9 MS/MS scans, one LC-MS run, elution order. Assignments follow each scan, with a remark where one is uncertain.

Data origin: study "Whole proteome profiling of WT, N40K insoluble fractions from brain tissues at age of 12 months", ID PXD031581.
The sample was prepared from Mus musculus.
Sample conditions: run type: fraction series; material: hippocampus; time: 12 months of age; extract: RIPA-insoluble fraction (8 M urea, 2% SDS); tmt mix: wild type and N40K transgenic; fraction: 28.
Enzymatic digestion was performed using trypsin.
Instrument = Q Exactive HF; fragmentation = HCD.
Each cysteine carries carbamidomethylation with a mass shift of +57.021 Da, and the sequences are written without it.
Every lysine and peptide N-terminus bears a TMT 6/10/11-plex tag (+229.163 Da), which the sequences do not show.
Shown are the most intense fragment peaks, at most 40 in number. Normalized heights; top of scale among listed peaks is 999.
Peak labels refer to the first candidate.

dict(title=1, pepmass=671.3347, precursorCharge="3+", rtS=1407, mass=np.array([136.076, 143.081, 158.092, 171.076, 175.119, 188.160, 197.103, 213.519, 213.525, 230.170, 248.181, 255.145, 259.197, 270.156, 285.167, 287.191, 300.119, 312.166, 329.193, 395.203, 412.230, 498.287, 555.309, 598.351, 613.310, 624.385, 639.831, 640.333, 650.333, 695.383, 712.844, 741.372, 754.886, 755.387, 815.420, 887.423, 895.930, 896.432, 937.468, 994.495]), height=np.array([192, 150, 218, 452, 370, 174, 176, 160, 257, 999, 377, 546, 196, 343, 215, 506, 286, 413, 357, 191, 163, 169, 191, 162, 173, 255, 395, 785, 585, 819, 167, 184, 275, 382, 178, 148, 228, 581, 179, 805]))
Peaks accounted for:
ion	m/z
y1	175.119
y3	329.193
b1	287.191
b3	498.287
b4	555.309
b6	741.372
y1-NH3	158.092
y2-NH3	255.145
y3-NH3	312.166
y4-CH4SO	412.230
y7-CH4SO	695.383
y10-CH4SO	994.495
b8-NH3	937.468
a1	259.197
int AGR	285.167
int P[+15.9949]GE	300.119
tag ion	230.170
Proposed peptide: GPNGDAGRP[+15.9949]GEP[+15.9949]GLM[+15.9949]GPR (very low)

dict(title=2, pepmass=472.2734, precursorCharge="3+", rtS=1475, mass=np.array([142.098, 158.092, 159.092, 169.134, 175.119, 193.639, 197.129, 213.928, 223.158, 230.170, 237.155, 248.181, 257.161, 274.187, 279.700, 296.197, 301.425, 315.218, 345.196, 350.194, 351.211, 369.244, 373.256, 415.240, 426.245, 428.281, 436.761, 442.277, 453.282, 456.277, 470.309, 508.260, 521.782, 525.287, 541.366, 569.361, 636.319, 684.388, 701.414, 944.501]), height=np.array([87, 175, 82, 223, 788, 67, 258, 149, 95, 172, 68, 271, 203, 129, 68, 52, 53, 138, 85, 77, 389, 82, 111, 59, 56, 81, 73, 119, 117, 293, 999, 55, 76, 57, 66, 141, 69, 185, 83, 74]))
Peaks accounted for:
ion	m/z
y1	175.119
y2	274.187
y3	373.256
y4	470.309
b1^2+	193.639
b2^2+	237.155
b4	701.414
b4^2+	351.211
b5^2+	415.240
b6	944.501
y1-NH3	158.092
y2-NH3	257.161
y4-NH3	453.282
b2-NH3	456.277
b3-NH3	569.361
b4-NH3	684.388
int PV-CO	169.134
int PV	197.129
int PVV	296.197
tag ion	230.170
Proposed peptide: RSLDQDPVVR selected as M+1 (very high)
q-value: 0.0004 | From protein: Heat shock protein 105 kDa (Hsph1, Q61699) | Protein positions: 773-782 | Protein's organism: Mus musculus

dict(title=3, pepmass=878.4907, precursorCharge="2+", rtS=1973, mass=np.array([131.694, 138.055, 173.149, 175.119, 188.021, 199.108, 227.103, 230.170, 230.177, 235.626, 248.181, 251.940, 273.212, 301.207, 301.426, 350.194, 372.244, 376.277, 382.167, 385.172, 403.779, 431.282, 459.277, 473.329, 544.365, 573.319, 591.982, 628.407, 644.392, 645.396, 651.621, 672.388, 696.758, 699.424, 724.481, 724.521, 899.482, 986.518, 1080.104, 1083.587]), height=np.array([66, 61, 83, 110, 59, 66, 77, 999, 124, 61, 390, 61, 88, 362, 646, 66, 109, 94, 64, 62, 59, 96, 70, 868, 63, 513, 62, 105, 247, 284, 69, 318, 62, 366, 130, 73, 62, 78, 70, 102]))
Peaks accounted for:
ion	m/z
y1	376.277
y2	473.329
y4	699.424
y8	1083.587
b1	301.207
b2	372.244
b3	459.277
b5	573.319
b6	672.388
a1	273.212
a3	431.282
a6	644.392
int PE-CO	199.108
int PE	227.103
int PESA	385.172
tag ion	230.170
a6 iso1	645.396
Proposed peptide: AASGGVPESAPEPK selected as M+1 (very high)
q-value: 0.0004 | From protein: Potassium/sodium hyperpolarization-activated cyclic nucleotide-gated channel 3 (Hcn3, O88705) | Protein positions: 31-44 | Protein's organism: Mus musculus

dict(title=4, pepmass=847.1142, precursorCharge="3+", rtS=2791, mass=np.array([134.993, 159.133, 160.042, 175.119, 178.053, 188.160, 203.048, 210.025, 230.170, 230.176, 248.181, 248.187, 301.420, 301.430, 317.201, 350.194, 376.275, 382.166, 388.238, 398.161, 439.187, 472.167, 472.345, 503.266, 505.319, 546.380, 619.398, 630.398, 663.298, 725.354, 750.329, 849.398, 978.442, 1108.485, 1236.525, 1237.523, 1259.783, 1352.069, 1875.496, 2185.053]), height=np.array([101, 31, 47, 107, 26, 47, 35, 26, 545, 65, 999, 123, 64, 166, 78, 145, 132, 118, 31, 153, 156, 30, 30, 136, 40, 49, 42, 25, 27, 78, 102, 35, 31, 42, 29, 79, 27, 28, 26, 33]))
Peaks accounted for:
ion	m/z
y1	376.275
y2	505.319
b1	317.201
b2	388.238
b3	503.266
b4	663.298
b5	750.329
b6	849.398
b7	978.442
b9	1236.525
tag ion	230.170
b9 iso1	1237.523
Proposed peptide: SADCSVEEEPWKREK selected as M+2 (very high)
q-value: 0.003 | From protein: Excitatory amino acid transporter 2 (Slc1a2, P43006) | Protein positions: 558-572 | Protein's organism: Mus musculus

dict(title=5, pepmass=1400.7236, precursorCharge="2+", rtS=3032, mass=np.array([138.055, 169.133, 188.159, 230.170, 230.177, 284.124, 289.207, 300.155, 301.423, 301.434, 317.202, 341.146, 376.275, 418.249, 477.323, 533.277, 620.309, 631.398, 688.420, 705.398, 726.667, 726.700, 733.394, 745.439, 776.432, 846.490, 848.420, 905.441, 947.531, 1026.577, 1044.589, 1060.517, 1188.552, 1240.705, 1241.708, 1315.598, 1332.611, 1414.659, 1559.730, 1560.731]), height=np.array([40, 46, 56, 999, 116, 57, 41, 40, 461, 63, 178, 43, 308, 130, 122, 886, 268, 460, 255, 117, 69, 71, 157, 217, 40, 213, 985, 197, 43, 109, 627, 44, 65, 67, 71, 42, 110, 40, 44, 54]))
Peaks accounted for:
ion	m/z
y1	376.275
y2	477.323
y4	631.398
y5	688.420
y6	745.439
y7	846.490
y8	947.531
y9	1044.589
y11	1240.705
b1	317.202
b2	418.249
b3	533.277
b4	620.309
b5	733.394
b6	848.420
b7	905.441
b10	1188.552
b12	1332.611
b14	1559.730
y9-H2O	1026.577
a1	289.207
a5	705.398
int PGE	284.124
int PTT	300.155
int GPGE	341.146
tag ion	230.170
y11 iso1	1241.708
b14 iso1	1560.731
Proposed peptide: STDSLDGPGEGSVQPVPTTGGPGTK selected as M+1 (high); STDSLDGPGEGSVQ[+0.9840]PVPTTGGPGTK (very low)
Deamidation and a 13C precursor both add about 1 Da.
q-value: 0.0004 | From protein: Rho GTPase-activating protein 33 (Arhgap33, Q80YF9) | Protein positions: 29-53 | Protein's organism: Mus musculus

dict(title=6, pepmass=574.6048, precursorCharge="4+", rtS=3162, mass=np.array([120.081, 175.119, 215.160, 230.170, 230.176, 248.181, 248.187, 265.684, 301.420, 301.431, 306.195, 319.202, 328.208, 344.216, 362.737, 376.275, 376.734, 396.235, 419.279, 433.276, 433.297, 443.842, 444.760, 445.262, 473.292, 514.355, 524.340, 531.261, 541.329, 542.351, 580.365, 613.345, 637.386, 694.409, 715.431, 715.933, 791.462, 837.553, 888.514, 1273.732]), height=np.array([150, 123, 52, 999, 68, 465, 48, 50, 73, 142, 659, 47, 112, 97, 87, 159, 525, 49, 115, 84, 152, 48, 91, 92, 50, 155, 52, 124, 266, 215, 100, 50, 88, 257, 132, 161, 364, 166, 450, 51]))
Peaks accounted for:
ion	m/z
y1	376.275
y2	433.297
y3	580.365
y4	637.386
y5	694.409
y6	791.462
y6^2+	396.235
y7	888.514
y7^2+	444.760
y10^2+	715.431
b4^2+	328.208
b5^2+	376.734
b6^2+	433.276
b3-NH3	541.329
b7-NH3^2+	473.292
int PSK-H2O	524.340
int PSK	542.351
imm(F)	120.081
tag ion	230.170
y7^2+ iso1	445.262
y10^2+ iso1	715.933
Proposed peptide: RATPPIPSKPPGGFGK selected as M+1 (very high)
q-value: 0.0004 | From protein: SH3 and PX domain-containing protein 2A (Sh3pxd2a, O89032) | Protein positions: 935-950 | Protein's organism: Mus musculus

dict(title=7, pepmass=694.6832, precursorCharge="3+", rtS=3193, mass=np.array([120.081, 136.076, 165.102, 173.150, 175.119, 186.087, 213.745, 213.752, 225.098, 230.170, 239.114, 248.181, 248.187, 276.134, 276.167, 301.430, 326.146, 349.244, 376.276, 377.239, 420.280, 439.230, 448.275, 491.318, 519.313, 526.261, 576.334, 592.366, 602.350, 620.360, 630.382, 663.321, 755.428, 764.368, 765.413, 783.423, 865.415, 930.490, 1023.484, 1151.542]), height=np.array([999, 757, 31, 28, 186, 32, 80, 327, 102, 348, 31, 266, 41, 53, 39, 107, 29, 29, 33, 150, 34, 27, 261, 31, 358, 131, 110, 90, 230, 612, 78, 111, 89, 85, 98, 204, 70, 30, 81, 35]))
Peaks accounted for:
ion	m/z
y1	175.119
y2	276.167
y3	439.230
y4	526.261
y5	663.321
y6	764.368
y7	865.415
y9	1023.484
y10	1151.542
b1	377.239
b2	448.275
b3	519.313
b4	620.360
b5	783.423
b6	930.490
b4-H2O	602.350
b5-H2O	765.413
a1	349.244
a2	420.280
a3	491.318
a4	592.366
a5	755.428
int QG	186.087
int HS	225.098
int TH	239.114
int FQ	276.134
int THS	326.146
imm(F)	120.081
imm(Y)	136.076
tag ion	230.170
Proposed peptide: FAATYFQGTTTHSYTR selected as M+1 (very high)
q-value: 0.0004 | From protein: Unconventional myosin-VIIa (Myo7a, P97479) | Protein positions: 1004-1019 | Protein's organism: Mus musculus

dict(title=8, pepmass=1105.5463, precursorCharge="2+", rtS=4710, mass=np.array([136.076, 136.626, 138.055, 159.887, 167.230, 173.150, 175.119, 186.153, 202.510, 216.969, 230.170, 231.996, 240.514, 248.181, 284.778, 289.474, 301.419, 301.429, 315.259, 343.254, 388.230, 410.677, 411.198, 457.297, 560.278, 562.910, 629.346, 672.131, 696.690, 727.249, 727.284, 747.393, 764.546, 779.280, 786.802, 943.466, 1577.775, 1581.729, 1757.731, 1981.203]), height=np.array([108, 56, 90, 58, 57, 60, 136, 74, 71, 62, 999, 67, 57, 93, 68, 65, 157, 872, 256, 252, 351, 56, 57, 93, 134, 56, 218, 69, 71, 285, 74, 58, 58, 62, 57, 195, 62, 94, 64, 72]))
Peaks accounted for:
ion	m/z
y1	175.119
y3	388.230
y5	560.278
b1	343.254
b2	457.297
b4	629.346
b7	943.466
a1	315.259
imm(Y)	136.076
tag ion	230.170
Proposed peptide: INGDGQEVMYLAEGDNVR selected as M+1 (high)
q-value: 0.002 | From protein: V-set and immunoglobulin domain-containing protein 8 (Vsig8, Q6P3A4) | Protein positions: 24-41 | Protein's organism: Mus musculus

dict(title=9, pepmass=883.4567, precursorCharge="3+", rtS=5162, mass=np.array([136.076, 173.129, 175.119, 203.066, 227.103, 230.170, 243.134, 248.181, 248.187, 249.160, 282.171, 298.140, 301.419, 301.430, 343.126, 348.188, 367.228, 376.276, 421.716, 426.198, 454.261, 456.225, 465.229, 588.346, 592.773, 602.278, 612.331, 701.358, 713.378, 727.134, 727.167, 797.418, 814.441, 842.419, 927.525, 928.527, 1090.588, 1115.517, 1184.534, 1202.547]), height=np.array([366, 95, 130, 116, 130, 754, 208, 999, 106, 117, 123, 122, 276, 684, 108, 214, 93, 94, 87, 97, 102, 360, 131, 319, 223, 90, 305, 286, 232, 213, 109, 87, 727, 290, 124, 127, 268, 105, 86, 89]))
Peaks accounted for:
ion	m/z
y5	588.346
y7	814.441
y8	927.525
y9	1090.588
b1	367.228
b2	454.261
b4	612.331
b5	713.378
b6	842.419
b6^2+	421.716
b7^2+	465.229
b9	1115.517
b10	1202.547
y7-NH3	797.418
b5-H2O^2+	348.188
b7-H2O^2+	456.225
b10-H2O	1184.534
b10-H2O^2+	592.773
int DS	203.066
int PE	227.103
int IE	243.134
int PEA	298.140
int PEAQ	426.198
imm(Y)	136.076
tag ion	230.170
y8 iso1	928.527
Proposed peptide: HSSATESADSIEIYIPEAQTRL selected as M+1 (very high)
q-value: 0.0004 | From protein: Disks large-associated protein 3 (Dlgap3, Q6PFD5) | Protein positions: 956-977 | Protein's organism: Mus musculus